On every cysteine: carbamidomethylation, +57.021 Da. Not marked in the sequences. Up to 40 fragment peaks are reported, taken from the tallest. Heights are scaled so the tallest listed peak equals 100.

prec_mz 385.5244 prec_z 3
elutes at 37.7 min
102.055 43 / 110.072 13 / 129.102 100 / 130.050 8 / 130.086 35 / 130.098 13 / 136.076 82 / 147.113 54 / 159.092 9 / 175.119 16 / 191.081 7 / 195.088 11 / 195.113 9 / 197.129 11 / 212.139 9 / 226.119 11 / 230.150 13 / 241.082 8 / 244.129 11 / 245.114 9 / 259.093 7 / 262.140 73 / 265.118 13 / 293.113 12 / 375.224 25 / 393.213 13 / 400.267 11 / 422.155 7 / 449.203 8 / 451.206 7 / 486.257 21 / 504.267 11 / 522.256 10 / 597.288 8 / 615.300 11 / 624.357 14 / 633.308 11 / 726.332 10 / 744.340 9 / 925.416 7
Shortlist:
  TKYEEEIN[Deamidated]K (confidence 0.99)
Chemical formula: C50H79N11O20
Calculated mass: 1153.5503 Da
Error: +0.9 ppm
Explained intensity: 78%
Cleavages seen: 7 of 8
Organism: Homo sapiens
Measured neutral mass: 1153.551 Da
Order not fixed by the main ion series: T1-K2
Annotation: {"y1": 147.113, "y2": 262.140, "y3": 375.224, "y4": 504.267, "y5": 633.308, "y7": 925.416, "b2": 230.150, "b3": 393.213, "b4": 522.256, "y1-H2O": 129.102, "y1-NH3": 130.086, "y2-H2O": 244.129, "y2-NH3": 245.114, "y4-H2O": 486.257, "y5-H2O": 615.300, "y6-H2O": 744.340, "b2-H2O": 212.139, "internal EE-H2O": 241.082, "internal EE": 259.093, "internal YE-CO": 265.118, "internal YE": 293.113, "internal YEE": 422.155, "imm E": 102.055, "imm Y": 136.076}

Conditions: Sample species: Homo sapiens. Sample details: material: stimulated saliva; extract: LysC and trypsin digest; method: nano-LC C18 reversed phase, Q Exactive HF, top12 DDA HCD. enzyme=trypsin. The spectra were recorded with HCD fragmentation.